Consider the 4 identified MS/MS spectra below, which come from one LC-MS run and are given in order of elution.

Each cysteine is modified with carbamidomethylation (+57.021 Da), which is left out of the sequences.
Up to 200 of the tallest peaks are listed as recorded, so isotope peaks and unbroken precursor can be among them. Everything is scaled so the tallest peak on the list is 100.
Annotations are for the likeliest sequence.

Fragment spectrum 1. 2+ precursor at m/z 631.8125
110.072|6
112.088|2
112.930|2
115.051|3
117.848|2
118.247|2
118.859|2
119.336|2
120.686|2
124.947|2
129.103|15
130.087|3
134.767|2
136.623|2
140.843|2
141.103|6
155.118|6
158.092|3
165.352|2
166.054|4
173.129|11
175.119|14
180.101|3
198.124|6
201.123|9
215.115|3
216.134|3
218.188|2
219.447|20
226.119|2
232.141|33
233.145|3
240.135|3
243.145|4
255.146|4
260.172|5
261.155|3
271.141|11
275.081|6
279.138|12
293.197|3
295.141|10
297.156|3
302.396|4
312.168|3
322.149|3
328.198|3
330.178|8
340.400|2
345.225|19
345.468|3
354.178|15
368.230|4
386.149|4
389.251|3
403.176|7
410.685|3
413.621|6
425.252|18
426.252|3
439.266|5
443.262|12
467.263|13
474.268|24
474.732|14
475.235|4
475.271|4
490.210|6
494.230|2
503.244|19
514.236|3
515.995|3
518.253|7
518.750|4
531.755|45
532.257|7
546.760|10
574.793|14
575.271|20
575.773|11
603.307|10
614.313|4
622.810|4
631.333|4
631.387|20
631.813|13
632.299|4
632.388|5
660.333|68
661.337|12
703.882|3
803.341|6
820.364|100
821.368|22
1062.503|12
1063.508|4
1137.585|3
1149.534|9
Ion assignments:
m/z 175.119: y1+
m/z 232.141: y2+
m/z 345.225: y3+
m/z 474.268: y4+
m/z 603.307: y5+
m/z 660.333: y6+
m/z 820.364: y7+
m/z 410.685: y7++
m/z 1062.503: y8+
m/z 531.755: y8++
m/z 1149.534: y9+
m/z 575.271: y9++
m/z 201.123: b2+
m/z 443.262: b3+
m/z 158.092: y1-NH3+
m/z 215.115: y2-NH3+
m/z 328.198: y3-NH3+
m/z 803.341: y7-NH3+
m/z 425.252: b3-H2O+
m/z 322.149: b5-NH3++
m/z 173.129: a2+
m/z 622.810: precursor-H2O++
m/z 631.813: precursor++
m/z 312.168: int SK(gg)-H2O
m/z 330.178: int SK(gg)
m/z 403.176: int K(gg)C
m/z 490.210: int SK(gg)C
m/z 112.088: R-NH3 immonium
m/z 233.145: y2+ isotope
m/z 426.252: b3-H2O+ isotope
m/z 475.271: y4+ isotope
m/z 532.257: y8++ isotope
m/z 575.773: y9++ isotope
m/z 661.337: y6+ isotope
m/z 821.368: y7+ isotope
m/z 1063.508: y8+ isotope
Candidates:
* LSK(gg)CGEELGR (confidence 99%)
Share of listed intensity explained: 60%; Bond coverage: 9 of 9; Neutral mass: 1261.610 Da; Order not shown by the fragments: none

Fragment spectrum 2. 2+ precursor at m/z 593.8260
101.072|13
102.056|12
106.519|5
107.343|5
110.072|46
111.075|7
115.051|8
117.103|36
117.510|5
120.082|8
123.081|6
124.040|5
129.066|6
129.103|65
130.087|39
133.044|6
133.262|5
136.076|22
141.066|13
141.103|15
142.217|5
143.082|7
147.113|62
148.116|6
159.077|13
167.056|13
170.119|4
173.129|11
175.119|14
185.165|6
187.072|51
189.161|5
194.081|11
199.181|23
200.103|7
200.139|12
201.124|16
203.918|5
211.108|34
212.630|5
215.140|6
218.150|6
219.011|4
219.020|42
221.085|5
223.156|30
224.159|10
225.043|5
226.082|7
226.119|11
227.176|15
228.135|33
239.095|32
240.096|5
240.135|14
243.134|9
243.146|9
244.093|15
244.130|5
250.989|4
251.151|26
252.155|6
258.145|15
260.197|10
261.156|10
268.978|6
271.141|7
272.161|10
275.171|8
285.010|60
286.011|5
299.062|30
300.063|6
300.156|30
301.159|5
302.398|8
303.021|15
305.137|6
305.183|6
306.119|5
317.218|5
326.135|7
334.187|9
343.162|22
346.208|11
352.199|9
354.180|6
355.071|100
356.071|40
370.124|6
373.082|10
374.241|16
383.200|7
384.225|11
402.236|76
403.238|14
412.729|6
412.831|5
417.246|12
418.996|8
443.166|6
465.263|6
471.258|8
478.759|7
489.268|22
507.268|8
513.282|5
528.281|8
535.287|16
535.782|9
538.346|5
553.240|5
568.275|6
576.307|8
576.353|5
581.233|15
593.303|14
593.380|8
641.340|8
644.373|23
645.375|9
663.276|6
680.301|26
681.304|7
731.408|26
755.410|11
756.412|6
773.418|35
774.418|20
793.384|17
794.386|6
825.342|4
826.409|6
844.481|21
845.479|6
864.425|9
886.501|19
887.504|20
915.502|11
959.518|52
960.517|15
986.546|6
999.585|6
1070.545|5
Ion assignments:
m/z 147.113: y1+
m/z 218.150: y2+
m/z 305.183: y3+
m/z 402.236: y4+
m/z 644.373: y5+
m/z 773.418: y6+
m/z 886.501: y7+
m/z 999.585: y8+
m/z 187.072: b2+
m/z 300.156: b3+
m/z 129.103: y1-H2O+
m/z 130.087: y1-NH3+
m/z 200.139: y2-H2O+
m/z 201.124: y2-NH3+
m/z 384.225: y4-H2O+
m/z 755.410: y6-H2O+
m/z 159.077: a2+
m/z 272.161: a3+
m/z 102.056: E immonium
m/z 148.116: y1+ isotope
m/z 301.159: b3+ isotope
m/z 403.238: y4+ isotope
m/z 645.375: y5+ isotope
m/z 756.412: y6-H2O+ isotope
m/z 774.418: y6+ isotope
m/z 887.504: y7+ isotope
Candidates:
* GEIIEK(gg)PSAK with an M+1 precursor (confidence 90%)
Share of listed intensity explained: 28%; Bond coverage: 8 of 9; Neutral mass: 1185.637 Da (M+1 peak); Order not shown by the fragments: G1-E2

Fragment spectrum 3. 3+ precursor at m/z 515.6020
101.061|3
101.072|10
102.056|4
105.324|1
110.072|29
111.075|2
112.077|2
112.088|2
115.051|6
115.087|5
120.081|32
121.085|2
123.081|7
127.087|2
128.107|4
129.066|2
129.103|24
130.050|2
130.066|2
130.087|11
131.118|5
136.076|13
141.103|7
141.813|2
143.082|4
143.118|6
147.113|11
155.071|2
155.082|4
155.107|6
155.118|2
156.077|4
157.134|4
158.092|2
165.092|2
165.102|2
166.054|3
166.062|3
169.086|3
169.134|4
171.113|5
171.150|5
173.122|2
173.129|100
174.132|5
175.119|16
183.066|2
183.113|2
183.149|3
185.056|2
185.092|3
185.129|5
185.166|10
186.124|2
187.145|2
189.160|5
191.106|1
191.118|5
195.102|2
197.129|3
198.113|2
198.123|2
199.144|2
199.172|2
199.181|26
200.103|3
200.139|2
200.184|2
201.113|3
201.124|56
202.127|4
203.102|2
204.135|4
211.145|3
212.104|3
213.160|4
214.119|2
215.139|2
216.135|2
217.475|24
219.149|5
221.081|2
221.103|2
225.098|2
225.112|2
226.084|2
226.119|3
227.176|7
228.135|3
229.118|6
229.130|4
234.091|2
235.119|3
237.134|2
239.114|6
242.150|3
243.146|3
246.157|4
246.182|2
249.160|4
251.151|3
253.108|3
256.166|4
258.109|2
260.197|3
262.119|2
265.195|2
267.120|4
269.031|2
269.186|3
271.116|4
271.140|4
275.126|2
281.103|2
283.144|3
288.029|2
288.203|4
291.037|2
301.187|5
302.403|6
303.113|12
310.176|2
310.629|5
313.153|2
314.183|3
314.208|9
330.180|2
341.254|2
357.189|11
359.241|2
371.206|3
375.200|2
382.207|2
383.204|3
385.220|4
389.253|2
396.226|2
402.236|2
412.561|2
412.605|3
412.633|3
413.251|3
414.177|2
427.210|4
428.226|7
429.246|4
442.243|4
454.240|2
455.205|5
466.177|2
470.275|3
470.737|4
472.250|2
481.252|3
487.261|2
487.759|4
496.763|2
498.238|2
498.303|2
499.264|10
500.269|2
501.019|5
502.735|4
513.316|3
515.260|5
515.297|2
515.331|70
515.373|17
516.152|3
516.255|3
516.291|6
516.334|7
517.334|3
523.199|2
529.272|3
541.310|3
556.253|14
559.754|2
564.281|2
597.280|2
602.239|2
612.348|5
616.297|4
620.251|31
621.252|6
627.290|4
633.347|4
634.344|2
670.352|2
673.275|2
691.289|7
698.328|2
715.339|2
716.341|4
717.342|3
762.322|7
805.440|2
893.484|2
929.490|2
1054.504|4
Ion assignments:
m/z 166.054: y1+
m/z 303.113: y2+
m/z 466.177: y3+
m/z 523.199: y4+
m/z 620.251: y5+
m/z 310.629: y5++
m/z 691.289: y6+
m/z 762.322: y7+
m/z 502.735: y8++
m/z 559.754: y10++
m/z 616.297: y11++
m/z 201.124: b2+
m/z 314.208: b3+
m/z 102.056: y1-CH4SO+
m/z 239.114: y2-CH4SO+
m/z 556.253: y5-CH4SO+
m/z 627.290: y6-CH4SO+
m/z 698.328: y7-CH4SO+
m/z 470.737: y8-CH4SO++
m/z 1054.504: y10-CH4SO+
m/z 183.113: b2-H2O+
m/z 173.129: a2+
m/z 226.119: int APG
m/z 228.135: int IGG
m/z 357.189: int GGK(gg)
m/z 371.206: int GK(gg)A
m/z 385.220: int K(gg)AA
m/z 428.226: int GGK(gg)A
m/z 442.243: int GK(gg)AA
m/z 455.205: int PGYH
m/z 470.275: int IGGK(gg)
m/z 110.072: H immonium
m/z 136.076: Y immonium
m/z 111.075: H immonium isotope
m/z 174.132: a2+ isotope
m/z 202.127: b2+ isotope
m/z 621.252: y5+ isotope
Candidates:
* TVIIGGK(gg)AAPGYHM(ox) (confidence 95%)
Share of listed intensity explained: 35%; Bond coverage: 11 of 13; Neutral mass: 1543.784 Da; Order not shown by the fragments: T1-V2

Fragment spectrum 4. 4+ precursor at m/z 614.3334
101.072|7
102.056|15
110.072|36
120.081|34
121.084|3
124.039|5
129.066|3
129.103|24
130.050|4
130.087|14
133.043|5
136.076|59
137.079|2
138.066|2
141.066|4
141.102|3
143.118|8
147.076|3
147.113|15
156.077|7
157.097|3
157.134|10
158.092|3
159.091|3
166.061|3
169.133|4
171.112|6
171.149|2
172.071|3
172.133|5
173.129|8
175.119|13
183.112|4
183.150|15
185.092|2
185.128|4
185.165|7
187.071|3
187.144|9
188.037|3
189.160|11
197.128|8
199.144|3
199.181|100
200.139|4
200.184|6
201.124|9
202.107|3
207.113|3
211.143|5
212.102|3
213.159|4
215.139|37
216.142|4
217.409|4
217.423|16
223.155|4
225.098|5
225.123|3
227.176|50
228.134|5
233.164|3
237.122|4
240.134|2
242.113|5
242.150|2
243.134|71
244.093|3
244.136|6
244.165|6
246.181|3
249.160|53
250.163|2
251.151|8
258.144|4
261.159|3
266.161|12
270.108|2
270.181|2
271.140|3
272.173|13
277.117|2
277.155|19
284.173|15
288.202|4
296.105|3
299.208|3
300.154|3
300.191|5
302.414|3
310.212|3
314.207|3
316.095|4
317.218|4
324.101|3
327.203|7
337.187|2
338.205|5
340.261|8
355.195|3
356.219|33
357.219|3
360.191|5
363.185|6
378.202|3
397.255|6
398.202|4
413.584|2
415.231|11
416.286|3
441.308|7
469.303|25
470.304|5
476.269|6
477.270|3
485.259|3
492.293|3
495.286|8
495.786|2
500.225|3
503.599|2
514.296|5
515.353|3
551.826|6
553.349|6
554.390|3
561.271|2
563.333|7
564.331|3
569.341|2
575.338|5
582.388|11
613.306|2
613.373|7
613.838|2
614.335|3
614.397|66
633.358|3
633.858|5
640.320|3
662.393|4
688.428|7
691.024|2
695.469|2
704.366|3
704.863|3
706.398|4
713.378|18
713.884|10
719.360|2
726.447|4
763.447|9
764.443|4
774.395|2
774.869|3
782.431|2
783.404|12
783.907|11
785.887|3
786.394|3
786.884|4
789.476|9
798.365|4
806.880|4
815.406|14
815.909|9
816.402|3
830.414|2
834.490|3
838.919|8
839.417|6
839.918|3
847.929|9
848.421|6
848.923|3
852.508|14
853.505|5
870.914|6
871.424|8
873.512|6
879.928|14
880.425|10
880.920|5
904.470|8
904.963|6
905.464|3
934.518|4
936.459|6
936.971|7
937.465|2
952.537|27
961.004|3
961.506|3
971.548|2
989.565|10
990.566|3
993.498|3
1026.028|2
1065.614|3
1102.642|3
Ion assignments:
m/z 147.113: y1+
m/z 284.173: y2+
m/z 397.255: y3+
m/z 553.349: y5+
m/z 852.508: y7+
m/z 989.565: y8+
m/z 495.286: y8++
m/z 1102.642: y9+
m/z 551.826: y9++
m/z 633.358: y10++
m/z 713.378: y11++
m/z 815.406: y13++
m/z 879.928: y14++
m/z 227.176: b2+
m/z 340.261: b3+
m/z 469.303: b4+
m/z 582.388: b5+
m/z 695.469: b6+
m/z 129.103: y1-H2O+
m/z 130.087: y1-NH3+
m/z 266.161: y2-H2O+
m/z 783.404: y13-CH4SO++
m/z 847.929: y14-CH4SO++
m/z 870.914: y14-H2O++
m/z 199.181: a2+
m/z 441.308: a4+
m/z 554.390: a5+
m/z 270.181: int GVI
m/z 300.154: int IEG
m/z 356.219: int ILE
m/z 485.259: int EIIE
m/z 102.056: E immonium
m/z 110.072: H immonium
m/z 133.043: C(cam) immonium
m/z 136.076: Y immonium
m/z 137.079: Y immonium isotope
m/z 200.184: a2+ isotope
m/z 357.219: int ILE isotope
m/z 470.304: b4+ isotope
m/z 495.786: y8++ isotope
m/z 633.858: y10++ isotope
m/z 713.884: y11++ isotope
m/z 783.907: y13-CH4SO++ isotope
m/z 815.909: y13++ isotope
m/z 853.505: y7+ isotope
m/z 880.425: y14++ isotope
m/z 880.920: y14++ 2nd isotope
m/z 990.566: y8+ isotope
Candidates:
* IILEIIEGM(ox)CYLHGK(gg)GVIHK with an M+1 precursor (confidence 99%)
Share of listed intensity explained: 40%; Bond coverage: 15 of 19; Neutral mass: 2453.304 Da (M+1 peak); Order not shown by the fragments: G8-M9, G14-K15, G16-V17

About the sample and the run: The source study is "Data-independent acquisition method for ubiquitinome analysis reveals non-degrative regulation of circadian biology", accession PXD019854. Sampled organism(s): Homo sapiens. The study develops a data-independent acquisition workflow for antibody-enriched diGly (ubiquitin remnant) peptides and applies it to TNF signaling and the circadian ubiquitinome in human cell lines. Lysis in SDC buffer, reduction/alkylation, trypsin/LysC digestion; basic reversed-phase fractionation into 96 fractions concatenated into pools; K-ε-GG antibody diGly enrichment; nanoLC (50 cm C18) on Q Exactive HF-X, DDA Top12 HCD for library. Recorded for this sample: strain: U2OS; material: cells; treatment: MG132 (proteasome inhibitor); dose: 10 µM; time: 4 h; medium: DMEM with 10% fetal bovine serum; extract: diGly (K-ε-GG) antibody enrichment; fraction: pool P1. Proteolysis: trypsin. Which fragmentation method? HCD.